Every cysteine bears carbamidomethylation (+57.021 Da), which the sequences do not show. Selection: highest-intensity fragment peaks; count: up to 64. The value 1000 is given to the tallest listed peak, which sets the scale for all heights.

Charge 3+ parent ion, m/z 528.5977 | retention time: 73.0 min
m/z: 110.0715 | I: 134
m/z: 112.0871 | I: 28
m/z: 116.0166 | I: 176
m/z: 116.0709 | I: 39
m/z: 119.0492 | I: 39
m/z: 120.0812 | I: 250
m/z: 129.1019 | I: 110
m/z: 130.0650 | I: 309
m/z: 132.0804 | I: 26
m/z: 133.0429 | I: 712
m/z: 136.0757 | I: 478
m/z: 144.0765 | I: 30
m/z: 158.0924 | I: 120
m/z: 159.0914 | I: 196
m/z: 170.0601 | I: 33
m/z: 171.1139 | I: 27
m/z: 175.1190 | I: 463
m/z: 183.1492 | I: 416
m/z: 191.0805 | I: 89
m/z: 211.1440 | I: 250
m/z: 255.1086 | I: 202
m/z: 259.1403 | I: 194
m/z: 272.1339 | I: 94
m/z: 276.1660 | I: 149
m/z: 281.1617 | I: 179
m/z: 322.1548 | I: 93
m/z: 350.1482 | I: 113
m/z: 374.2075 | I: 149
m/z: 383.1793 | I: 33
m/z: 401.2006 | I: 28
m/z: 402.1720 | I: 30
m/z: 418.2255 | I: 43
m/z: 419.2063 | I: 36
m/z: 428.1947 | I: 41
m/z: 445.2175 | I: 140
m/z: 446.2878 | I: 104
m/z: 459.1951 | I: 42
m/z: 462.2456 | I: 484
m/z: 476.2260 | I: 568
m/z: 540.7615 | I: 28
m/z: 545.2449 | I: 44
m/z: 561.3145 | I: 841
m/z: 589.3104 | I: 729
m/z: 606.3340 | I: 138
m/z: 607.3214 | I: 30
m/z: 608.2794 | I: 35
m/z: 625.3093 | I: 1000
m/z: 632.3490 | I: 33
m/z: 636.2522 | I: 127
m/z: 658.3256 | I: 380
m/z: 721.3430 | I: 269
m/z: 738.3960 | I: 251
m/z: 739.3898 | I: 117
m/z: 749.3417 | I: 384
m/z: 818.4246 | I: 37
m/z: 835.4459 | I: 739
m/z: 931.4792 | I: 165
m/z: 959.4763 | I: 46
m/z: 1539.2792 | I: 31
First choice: DRFGICPLYWTR (confidence 99%)
Chemical formula: C73H106N20O18S; Error: -0.1 ppm; Bonds covered: 10 of 11; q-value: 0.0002; Observed mass: 1582.771 Da
Labelled peaks:
y1 +R	175.1190
y2 +T	276.1660
y3 +W	462.2456
y4 +Y	625.3093
y5 +L	738.3960
y6 +P	835.4459
y6++	418.2255
b2 +DR	272.1339
b3 +F	419.2063
b4 +G	476.2260
b5 +I	589.3104
b6 +C	749.3417
b8 +PL	959.4763
y1-NH3	158.0924
y2-NH3	259.1403
y3-NH3	445.2175
y4-NH3	608.2794
y6-NH3	818.4246
b2-NH3	255.1086
b3-NH3	402.1720
b4-NH3	459.1951
a5	561.3145
a6	721.3430
a8	931.4792
int(GI)	171.1139
int(PL-CO)	183.1492
int(PL)	211.1440
int(YW-CO)	322.1548
int(YW)	350.1482
int(PLY)	374.2075
int(GICP)	428.1947
immonium R-NH3	112.0871
immonium F	120.0812
immonium C(cam)	133.0429
immonium Y	136.0757
immonium W	159.0914

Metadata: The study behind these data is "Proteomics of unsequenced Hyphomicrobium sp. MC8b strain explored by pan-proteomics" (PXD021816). The sample material stems from Hyphomicrobium sp. MC8b. The sample: strain: MC8b; material: cells; medium: mineral minimal medium; time: exponential phase; genome: PRJEB40967. Digested with trypsin. The experiment used Q Exactive HF as its mass spectrometer.